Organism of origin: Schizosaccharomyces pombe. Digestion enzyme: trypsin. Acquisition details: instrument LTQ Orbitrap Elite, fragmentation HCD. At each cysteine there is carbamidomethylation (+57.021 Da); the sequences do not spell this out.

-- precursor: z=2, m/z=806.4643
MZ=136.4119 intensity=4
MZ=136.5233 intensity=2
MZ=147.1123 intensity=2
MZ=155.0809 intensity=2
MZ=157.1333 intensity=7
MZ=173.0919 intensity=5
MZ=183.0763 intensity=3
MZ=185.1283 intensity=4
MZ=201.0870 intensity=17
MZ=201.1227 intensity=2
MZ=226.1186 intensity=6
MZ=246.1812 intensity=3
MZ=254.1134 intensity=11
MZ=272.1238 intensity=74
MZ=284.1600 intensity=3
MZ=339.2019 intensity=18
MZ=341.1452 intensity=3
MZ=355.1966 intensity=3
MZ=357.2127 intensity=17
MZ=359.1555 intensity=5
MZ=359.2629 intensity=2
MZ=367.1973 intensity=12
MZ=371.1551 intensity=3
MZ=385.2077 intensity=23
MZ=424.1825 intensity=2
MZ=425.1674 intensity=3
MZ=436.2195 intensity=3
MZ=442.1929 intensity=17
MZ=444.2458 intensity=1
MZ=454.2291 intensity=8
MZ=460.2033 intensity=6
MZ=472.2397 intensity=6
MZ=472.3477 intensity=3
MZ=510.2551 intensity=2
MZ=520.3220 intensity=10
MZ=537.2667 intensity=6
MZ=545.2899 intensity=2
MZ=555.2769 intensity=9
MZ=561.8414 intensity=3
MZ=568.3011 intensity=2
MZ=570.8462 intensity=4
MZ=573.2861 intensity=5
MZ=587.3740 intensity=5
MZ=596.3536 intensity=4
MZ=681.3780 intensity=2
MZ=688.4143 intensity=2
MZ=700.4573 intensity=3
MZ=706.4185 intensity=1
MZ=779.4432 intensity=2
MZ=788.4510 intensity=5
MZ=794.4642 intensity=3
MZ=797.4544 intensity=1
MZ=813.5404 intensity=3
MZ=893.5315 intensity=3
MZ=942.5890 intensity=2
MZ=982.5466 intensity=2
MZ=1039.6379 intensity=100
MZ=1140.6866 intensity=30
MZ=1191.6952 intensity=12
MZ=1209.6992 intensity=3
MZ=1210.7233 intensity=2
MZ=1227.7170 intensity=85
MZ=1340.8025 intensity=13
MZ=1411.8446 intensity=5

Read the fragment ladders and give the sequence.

The precursor's neutral mass is 1610.914 Da, given m/z 806.4643 and charge 2+.

y series (read from the C-terminus; start 19.018, water plus a proton):
y1 147.1123: +128.0945 = K
y2 246.1812: +99.0689 = V
y3 359.2629: +113.0817 = L/I
y4 472.3477: +113.0848 = L/I
y5 587.3740: +115.0263 = D
y6 700.4573: +113.0833 = L/I
y7 813.5404: +113.0831 = L/I
y8 942.5890: +129.0486 = E
y9 1039.6379: +97.0489 = P
y10 1140.6866: +101.0487 = T
y11 1227.7170: +87.0304 = S
y12 1340.8025: +113.0855 = L/I
y13 1411.8446: +71.0421 = A
The whole peptide (MH+) lies 200.08 above the last y ion, matching a mass that would fit A + E

b ladder as read from the N-terminus, with a proton (1.007) as the base:
b2 201.0870: +200.0797 = a mass that would fit A + E
b3 272.1238: +71.0368 = A
b4 385.2077: +113.0839 = L/I
b5 472.2397: +87.0320 = S
b6 573.2861: +101.0464 = T

Sequence with mass gaps: [200.0797]ALSTPELLDLLVK. Mass does not tell L from I, so L stands for either.

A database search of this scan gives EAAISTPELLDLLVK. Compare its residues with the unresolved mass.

200.0797: EA, 200.080 by calculation
The peptide's calculated mass is 1610.913 Da.

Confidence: very high
Peaks accounted for:
y1 147.11
int. AI-CO 157.13
a2 173.09
b2-H2O 183.08
int. AI 185.13
b2 201.09
int. IS 201.12
y2 246.18
b3-H2O 254.11
b3 272.12
a4 357.21
y3 359.26
b4-H2O 367.20
b4 385.21
a5 444.25
b5-H2O 454.23
b5 472.24
y4 472.35
y9^2+ 520.32
a6 545.29
b6-H2O 555.28
y10-H2O^2+ 561.84
y10^2+ 570.85
b6 573.29
y5 587.37
int. PELLDL 681.38
y6 700.46
y13^2+ 706.42
prec-H2O^2+ 797.45
y7 813.54
y8 942.59
y9 1039.64
y10 1140.69
y11-H2O 1209.70
y11 1227.72
y12 1340.80
y13 1411.84